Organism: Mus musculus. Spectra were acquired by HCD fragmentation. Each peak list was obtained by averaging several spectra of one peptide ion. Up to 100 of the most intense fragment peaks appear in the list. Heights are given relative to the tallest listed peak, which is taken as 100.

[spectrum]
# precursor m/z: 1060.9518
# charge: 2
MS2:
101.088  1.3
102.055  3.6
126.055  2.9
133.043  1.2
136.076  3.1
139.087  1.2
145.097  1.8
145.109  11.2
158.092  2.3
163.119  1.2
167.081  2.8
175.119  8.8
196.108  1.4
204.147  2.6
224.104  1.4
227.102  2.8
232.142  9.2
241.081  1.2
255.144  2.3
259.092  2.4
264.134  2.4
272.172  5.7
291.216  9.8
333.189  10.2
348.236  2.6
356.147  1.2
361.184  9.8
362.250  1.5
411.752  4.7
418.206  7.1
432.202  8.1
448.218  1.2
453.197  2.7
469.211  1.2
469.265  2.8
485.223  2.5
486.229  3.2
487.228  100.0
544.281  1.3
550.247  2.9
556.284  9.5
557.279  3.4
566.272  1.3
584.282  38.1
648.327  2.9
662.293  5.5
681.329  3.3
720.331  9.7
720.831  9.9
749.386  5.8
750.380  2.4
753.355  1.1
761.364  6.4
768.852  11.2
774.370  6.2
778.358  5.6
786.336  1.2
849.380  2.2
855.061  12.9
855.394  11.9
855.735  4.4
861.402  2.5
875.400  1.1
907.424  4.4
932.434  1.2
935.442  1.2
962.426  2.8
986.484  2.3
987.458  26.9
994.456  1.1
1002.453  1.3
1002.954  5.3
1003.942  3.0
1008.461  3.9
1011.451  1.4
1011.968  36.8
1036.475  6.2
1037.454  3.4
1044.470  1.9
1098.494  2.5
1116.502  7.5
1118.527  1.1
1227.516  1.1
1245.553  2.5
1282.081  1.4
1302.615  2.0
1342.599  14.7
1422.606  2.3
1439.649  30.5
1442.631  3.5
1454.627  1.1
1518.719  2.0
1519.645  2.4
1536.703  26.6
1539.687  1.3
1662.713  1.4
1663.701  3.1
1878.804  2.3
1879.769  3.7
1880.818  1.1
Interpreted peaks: 102.055 (immonium E), 133.043 (immonium C(cam)), 145.109 (tag ion), 158.092 (y1-NH3+), 175.119 (y1+), 204.147 (a1+), 227.102 (int PE), 232.142 (b1+), 241.081 (int EE-H2O), 255.144 (y2-NH3+), 259.092 (int EE), 272.172 (y2+), 333.189 (a2+), 356.147 (int PEE), 361.184 (b2+), 418.206 (b3+), 432.202 (y3+), 453.197 (int PPEE), 485.223 (y8-H2O++), 487.228 (b4-H3PO4+), 550.247 (y9-NH3++), 584.282 (b5-H3PO4+), 662.293 (y5+), 681.329 (b6-H3PO4+), 720.331 (y12++), 720.831 (y12++ isotope), 761.364 (y6+), 768.852 (y13++), 907.424 (b8-H3PO4+), 987.458 (y8+), 1011.968 (precursor-H3PO4++), 1036.475 (b9-H3PO4+), 1098.494 (y9-H2O+), 1116.502 (y9+), 1245.553 (y10+), 1342.599 (y11+), 1439.649 (y12+), 1536.703 (y13+)
Match: (+144.10)-SEGS(+79.97)PPPEEPEVTEC(+57.02)PR - near certain
Modified residues: an iTRAQ 4-plex tag on the N-terminus, phosphorylation on S4 and carbamidomethylation on C15
Backbone bonds with an ion: 14 of 16
Taxon: Mus musculus